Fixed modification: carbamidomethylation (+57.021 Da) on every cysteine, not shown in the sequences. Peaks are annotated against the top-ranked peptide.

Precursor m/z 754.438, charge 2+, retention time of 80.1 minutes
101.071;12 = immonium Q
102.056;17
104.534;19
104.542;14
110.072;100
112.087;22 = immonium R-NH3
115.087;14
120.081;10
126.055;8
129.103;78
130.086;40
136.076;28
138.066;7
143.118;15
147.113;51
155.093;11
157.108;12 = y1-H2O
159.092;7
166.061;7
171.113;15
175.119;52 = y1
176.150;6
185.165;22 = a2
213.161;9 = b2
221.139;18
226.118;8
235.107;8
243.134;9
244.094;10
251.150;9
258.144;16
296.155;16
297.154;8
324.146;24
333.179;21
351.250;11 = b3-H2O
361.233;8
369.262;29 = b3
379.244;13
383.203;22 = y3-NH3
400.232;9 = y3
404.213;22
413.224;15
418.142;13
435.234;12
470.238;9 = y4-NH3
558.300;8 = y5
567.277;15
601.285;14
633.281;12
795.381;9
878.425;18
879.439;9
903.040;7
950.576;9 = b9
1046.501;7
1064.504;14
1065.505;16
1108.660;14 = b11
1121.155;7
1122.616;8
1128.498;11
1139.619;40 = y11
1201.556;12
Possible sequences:
* VIRPTAQALASPQR, probability 0.90
Elemental formula: C65H114N22O19
Explained intensity: 25%
Cleavages seen: 5 of 13
Protein: Homogentisate 1,2-dioxygenase (hmgA, Q7WNZ3)
Taxon: Bordetella bronchiseptica
Probable second peptide in the scan: KIHWM(ox)EVYAGEK (2+), giving 147.113 y1; 333.179 y3; 379.244 b3; 404.213 y4; 567.277 y5

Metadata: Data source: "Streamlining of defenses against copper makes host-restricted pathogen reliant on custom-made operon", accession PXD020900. Sample from Bordetella bronchiseptica. Sample conditions: material: cells; medium: Stainer-Scholte medium. Enzyme: trypsin. Mass spectrometer used: Q Exactive.